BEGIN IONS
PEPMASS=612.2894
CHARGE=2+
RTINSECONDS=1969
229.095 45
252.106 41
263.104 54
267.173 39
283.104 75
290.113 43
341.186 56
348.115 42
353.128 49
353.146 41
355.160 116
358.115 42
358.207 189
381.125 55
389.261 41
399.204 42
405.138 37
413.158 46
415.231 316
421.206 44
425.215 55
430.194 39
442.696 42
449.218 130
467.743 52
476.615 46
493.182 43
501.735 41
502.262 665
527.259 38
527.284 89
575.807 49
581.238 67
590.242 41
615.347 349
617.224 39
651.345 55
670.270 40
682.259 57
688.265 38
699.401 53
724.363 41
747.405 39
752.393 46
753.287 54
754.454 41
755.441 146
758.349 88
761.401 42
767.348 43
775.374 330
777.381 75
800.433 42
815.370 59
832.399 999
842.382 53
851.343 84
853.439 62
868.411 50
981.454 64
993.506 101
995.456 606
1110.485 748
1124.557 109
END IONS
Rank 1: IDYGC[Carbamidomethyl]LSGPNK [firm, 99%]
Modifications: carbamidomethylation on C5
Chemical formula: C52H82N14O18S
Theoretical neutral mass: 1222.5652 Da
Mass error: -0.8 ppm
Matched intensity: 61%
Backbone bonds with an ion: 8 of 10
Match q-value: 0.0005
Observed mass: 1222.564 Da
Explained peaks:
mz,ion
832.40,y8
1110.49,y10
502.26,y5
995.46,y9
615.35,y6
775.37,y7
415.23,y4
358.21,y3
758.35,y7-17
815.37,y8-17
341.19,y3-17
381.13,internal YGC[Carbamidomethyl]

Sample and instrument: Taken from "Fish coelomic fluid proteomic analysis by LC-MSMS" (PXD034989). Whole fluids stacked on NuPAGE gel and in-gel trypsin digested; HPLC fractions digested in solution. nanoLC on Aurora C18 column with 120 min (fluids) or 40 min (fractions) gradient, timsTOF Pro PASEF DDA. Cleavage enzyme: trypsin. The instrument used was timsTOF Pro.